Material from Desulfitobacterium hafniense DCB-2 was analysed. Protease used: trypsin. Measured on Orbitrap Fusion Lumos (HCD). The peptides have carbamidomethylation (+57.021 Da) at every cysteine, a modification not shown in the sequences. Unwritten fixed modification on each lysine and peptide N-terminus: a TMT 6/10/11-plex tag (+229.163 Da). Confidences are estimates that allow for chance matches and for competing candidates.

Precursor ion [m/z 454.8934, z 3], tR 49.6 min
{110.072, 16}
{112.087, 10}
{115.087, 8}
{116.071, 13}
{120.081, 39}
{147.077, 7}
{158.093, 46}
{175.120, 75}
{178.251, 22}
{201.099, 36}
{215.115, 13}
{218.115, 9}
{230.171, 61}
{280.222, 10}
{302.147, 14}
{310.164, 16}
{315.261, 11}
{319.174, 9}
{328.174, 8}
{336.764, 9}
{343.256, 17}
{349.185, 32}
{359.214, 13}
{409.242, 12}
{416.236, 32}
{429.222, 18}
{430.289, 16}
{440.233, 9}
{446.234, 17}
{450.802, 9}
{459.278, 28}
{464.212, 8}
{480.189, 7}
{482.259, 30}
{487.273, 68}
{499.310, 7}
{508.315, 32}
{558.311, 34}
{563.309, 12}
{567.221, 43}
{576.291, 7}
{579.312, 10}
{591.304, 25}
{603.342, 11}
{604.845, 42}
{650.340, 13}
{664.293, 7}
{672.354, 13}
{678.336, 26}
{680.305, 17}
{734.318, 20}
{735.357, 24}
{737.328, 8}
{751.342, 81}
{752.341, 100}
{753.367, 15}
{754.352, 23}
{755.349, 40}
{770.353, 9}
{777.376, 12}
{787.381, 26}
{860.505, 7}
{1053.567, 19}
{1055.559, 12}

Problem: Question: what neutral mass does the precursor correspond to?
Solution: The value is 1361.658 Da, the product of (m/z − 1.00728) and 3.

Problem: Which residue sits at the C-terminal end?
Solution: Arginine (R).

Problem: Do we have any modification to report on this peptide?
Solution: Yes. Modification list: oxidation on H9.

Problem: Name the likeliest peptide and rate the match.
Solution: EGAANDFTH(+15.99)R [0.90]

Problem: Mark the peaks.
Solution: {"y1": 175.12, "y2": 328.17, "y3": 429.22, "y3(2+)": 215.12, "y4": 576.29, "b1": 359.21, "b2": 416.24, "b3": 487.27, "b4": 558.31, "b5": 672.35, "b6": 787.38, "y1-NH3": 158.09, "y2-H2O": 310.16, "b6-NH3": 770.35, "a3": 459.28, "imm H": 110.07, "imm R-NH3": 112.09, "imm F": 120.08, "cleaved tag": 230.17}

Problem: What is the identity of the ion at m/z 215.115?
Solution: m/z 215.115 corresponds to y3(2+), i.e. the last 3 residues (THR), charge 2+.

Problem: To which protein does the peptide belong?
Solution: Chaperone protein HtpG (htpG, Q24VT7), residues 372 to 381.